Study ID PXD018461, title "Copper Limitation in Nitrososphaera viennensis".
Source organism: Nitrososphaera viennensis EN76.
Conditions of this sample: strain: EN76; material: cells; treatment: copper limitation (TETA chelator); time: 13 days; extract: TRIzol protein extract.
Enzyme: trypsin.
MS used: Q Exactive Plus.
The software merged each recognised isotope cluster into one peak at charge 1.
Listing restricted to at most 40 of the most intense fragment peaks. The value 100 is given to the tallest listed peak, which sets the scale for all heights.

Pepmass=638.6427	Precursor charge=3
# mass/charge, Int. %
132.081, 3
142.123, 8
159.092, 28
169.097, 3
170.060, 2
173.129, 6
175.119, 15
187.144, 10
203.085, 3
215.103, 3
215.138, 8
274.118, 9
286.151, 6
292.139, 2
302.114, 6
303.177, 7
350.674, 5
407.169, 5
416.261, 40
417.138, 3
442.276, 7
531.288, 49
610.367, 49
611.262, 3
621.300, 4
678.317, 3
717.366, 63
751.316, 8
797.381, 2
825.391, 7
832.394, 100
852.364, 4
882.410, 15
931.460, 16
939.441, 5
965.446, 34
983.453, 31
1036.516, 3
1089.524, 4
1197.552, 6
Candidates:
1. LTGPHDGFGTVDWDLQR (prob. 99%)
PTMs: none; Formula: C85H124N24O27; Monoisotopic mass: 1912.9068 Da; Precursor error: -0.3 ppm; Protein match: Fructose-1,6-bisphosphate aldolase/phosphatase (fbp, A0A060HR72); Position in protein: 301-317; Measured neutral mass: 1912.906 Da; Order not shown by the fragments: L1-T2, G3-D6
Peak annotations: 159.09 -> imm. W, 175.12 -> y(1), 187.14 -> a(2), 215.10 -> internal VD, 215.14 -> b(2), 274.12 -> internal DW-CO, 286.15 -> y(2)-NH3, 292.14 -> internal GPH, 302.11 -> internal DW, 303.18 -> y(2), 350.67 -> y(5)-NH3++, 407.17 -> internal GPHD, 416.26 -> y(3), 417.14 -> internal DWD, 531.29 -> y(4), 621.30 -> b(6), 678.32 -> b(7), 717.37 -> y(5), 825.39 -> b(8), 832.39 -> y(6), 882.41 -> b(9), 931.46 -> y(7), 965.45 -> b(10)-H2O, 983.45 -> b(10), 1089.52 -> y(9), 1197.55 -> b(12)